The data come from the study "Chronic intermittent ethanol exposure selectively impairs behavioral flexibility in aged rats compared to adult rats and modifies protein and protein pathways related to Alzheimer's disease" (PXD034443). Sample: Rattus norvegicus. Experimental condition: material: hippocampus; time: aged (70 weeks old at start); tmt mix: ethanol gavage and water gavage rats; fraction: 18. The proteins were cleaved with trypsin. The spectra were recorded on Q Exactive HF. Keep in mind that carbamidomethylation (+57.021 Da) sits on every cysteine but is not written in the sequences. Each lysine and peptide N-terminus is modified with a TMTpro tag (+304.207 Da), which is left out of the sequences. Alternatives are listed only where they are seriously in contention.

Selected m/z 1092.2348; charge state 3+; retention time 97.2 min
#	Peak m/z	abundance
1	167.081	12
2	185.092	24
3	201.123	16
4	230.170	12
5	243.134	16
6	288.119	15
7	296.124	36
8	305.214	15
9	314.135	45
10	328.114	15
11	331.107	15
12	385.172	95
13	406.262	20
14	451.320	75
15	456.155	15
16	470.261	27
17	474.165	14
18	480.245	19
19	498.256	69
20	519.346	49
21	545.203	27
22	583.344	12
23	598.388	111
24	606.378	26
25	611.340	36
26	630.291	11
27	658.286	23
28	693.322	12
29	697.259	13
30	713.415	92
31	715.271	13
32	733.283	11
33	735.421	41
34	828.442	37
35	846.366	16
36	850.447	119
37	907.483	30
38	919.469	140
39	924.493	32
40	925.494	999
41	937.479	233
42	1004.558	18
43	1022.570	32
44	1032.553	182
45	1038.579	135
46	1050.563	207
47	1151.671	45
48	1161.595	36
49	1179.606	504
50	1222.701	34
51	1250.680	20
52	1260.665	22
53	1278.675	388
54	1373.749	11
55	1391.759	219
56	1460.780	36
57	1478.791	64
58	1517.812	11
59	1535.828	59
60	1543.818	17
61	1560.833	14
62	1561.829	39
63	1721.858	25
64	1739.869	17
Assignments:
451.320: y(1)
598.388: y(2)
713.415: y(3)
828.442: y(4)
925.494: y(5)
1038.579: y(6)
1151.671: y(7)
1222.701: y(8)
1535.828: y(11)
406.262: b(1)
519.346: b(2)
606.378: b(3)
735.421: b(4)
850.447: b(5)
937.479: b(6)
1050.563: b(7)
1179.606: b(8)
1278.675: b(9)
1391.759: b(10)
1478.791: b(11)
1739.869: b(13)
907.483: y(5)-H2O
1517.812: y(11)-H2O
919.469: b(6)-H2O
1032.553: b(7)-H2O
1161.595: b(8)-H2O
1260.665: b(9)-H2O
1373.749: b(10)-H2O
1460.780: b(11)-H2O
1561.829: b(12)-H2O
1721.858: b(13)-H2O
1022.570: a(7)
1250.680: a(9)
167.081: PS-H2O internal
185.092: PS internal
201.123: IS internal
243.134: IE internal
288.119: SEA internal
296.124: PSE-H2O internal
314.135: PSE internal
328.114: PDD internal
385.172: PSEA internal
474.165: CPSE internal
498.256: PSEAL internal
611.340: PSEALI internal
305.214: intact tag
Top hit: TISEDSIEVLSTCPSEALIPDDFK - 99%
Mods: only the fixed ones
Molecular formula: C131[13C]14H234N28[15N]4O50S
Explained intensity: 94%
Cleavages seen: 20 of 23
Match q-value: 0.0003
Protein's organism: Rattus norvegicus
Neutral mass: 3273.683 Da